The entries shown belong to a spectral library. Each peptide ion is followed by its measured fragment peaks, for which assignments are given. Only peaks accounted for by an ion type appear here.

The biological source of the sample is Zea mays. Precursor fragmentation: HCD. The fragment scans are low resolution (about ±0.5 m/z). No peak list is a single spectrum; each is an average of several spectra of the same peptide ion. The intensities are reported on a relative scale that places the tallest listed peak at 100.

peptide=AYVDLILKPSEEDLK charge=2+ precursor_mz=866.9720
- 135.97|42 = immonium Y
- 235.09|53 = b_2
- 409.24|7 = y_7^2
- 534.40|23 = a_5
- 562.37|33 = b_5
- 675.42|26 = b_6
- 720.47|18 = y_6
- 788.46|10 = b_7
- 817.50|100 = y_7
- 818.48|38 = y_7 13C
- 1058.67|59 = y_9
- 1059.67|24 = y_9 13C
- 1284.83|10 = y_11
- 1399.81|12 = y_12
- 1400.89|10 = y_12 13C
Posterior probability: 0.99

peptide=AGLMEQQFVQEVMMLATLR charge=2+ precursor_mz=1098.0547
- 129.26|16 = b_2
- 175.15|18 = y_1
- 242.21|37 = b_3
- 389.25|37 = y_3
- 460.36|33 = y_4
- 484.37|16 = b_5-H2O
- 573.46|31 = y_5
- 704.59|26 = y_6
- 835.55|43 = y_7
- 905.54|16 = b_8
- 934.64|36 = y_8
- 1063.68|51 = y_9
- 1191.71|100 = y_10
- 1192.71|32 = y_10 13C
- 1290.78|87 = y_11
- 1291.83|24 = y_11 13C
- 1437.86|93 = y_12
- 1438.87|36 = y_12 13C
- 1548.98|17 = y_13-NH3
- 1565.92|43 = y_13
- 1566.95|26 = y_13 13C
- 1694.00|23 = y_14
Posterior probability: 0.99

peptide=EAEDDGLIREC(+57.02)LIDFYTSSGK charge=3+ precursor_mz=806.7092
- 136.01|25 = immonium Y
- 173.11|48 = a_2
- 183.14|42 = b_2-H2O
- 201.15|29 = b_2
- 204.12|22 = y_2
- 291.20|27 = y_3
- 312.22|24 = b_3-H2O
- 378.28|38 = y_4
- 479.34|48 = y_5
- 599.32|38 = b_6-H2O
- 642.42|44 = y_6
- 788.67|56 = y_13^2
- 789.49|64 = y_7
- 790.46|21 = y_7 13C
- 845.19|61 = y_14^2
- 901.71|25 = y_15^2
- 904.50|100 = y_8
- 905.52|36 = y_8 13C
- 930.26|92 = y_16^2
- 987.76|58 = y_17^2
- 1017.58|36 = y_9
- 1018.61|18 = y_9 13C
- 1045.23|81 = y_18^2
- 1100.79|17 = y_19-H2O^2
- 1109.80|55 = y_19^2
- 1270.59|21 = b_11-H2O
- 1383.78|18 = b_12-H2O
Posterior probability: 0.99